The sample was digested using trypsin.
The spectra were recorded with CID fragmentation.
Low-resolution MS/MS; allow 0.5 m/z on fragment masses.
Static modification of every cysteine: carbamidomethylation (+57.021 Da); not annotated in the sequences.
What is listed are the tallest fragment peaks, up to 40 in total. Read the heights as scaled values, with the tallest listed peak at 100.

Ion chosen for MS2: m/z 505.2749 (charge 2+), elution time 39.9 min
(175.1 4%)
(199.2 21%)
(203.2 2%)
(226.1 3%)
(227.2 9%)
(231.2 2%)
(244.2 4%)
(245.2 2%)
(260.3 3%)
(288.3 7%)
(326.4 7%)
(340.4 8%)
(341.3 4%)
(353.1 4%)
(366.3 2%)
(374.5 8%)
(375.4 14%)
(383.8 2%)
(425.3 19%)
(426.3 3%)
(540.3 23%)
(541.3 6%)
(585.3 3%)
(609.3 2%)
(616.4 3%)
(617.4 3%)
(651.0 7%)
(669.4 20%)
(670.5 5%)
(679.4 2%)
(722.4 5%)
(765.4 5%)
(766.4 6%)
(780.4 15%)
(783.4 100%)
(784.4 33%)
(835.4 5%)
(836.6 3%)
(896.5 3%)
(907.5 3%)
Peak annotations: 175.1 [y1]; 288.3 [y2]; 425.3 [y3]; 540.3 [y4]; 669.4 [y5]; 783.4 [y6]; 896.5 [y7]; 227.2 [b2]; 341.3 [b3]; 585.3 [b5]; 722.4 [b6]; 835.4 [b7]; 765.4 [y6-H2O]; 766.4 [y6-NH3]; 199.2 [a2]; 426.3 [y3 iso1]; 541.3 [y4 iso1]; 670.5 [y5 iso1]; 784.4 [y6 iso1]; 836.6 [b7 iso1]
Peptide call: LINEDHIR 99%
Modifications: none
Theoretical neutral mass: 1008.5352 Da
Explained intensity: 74%
Bond coverage: 7 of 7
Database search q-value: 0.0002
Neutral mass: 1008.535 Da